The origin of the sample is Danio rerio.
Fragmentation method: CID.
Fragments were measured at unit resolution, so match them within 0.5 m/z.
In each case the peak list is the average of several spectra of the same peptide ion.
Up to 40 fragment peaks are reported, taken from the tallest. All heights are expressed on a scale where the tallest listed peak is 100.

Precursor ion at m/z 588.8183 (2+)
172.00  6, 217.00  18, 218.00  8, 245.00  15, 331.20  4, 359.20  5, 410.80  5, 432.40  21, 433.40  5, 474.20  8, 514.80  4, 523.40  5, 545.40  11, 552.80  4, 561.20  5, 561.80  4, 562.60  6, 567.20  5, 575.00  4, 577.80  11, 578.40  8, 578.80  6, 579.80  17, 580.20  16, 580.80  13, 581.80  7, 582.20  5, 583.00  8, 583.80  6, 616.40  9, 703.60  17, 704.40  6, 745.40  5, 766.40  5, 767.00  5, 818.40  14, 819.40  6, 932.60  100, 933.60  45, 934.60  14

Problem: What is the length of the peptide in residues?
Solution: Number of residues: 11.

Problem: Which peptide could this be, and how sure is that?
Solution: MINDSAITLAK
Match confidence: firm, 99%

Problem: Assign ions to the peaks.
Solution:
a2: 217.00
b2: 245.00
b3: 359.20
y4: 432.40
y4 isotope: 433.40
b4: 474.20
y10^2: 523.40
y5: 545.40
b5: 561.20
parent-18^2: 579.80
y6: 616.40
y7: 703.60
y7 isotope: 704.40
b7: 745.40
y8: 818.40
y8 isotope: 819.40
y9: 932.60
y9 isotope: 933.60

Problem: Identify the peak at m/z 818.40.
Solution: The ion observed at m/z 818.40 is y8. It represents the last 8 residues (DSAITLAK), charge 1+.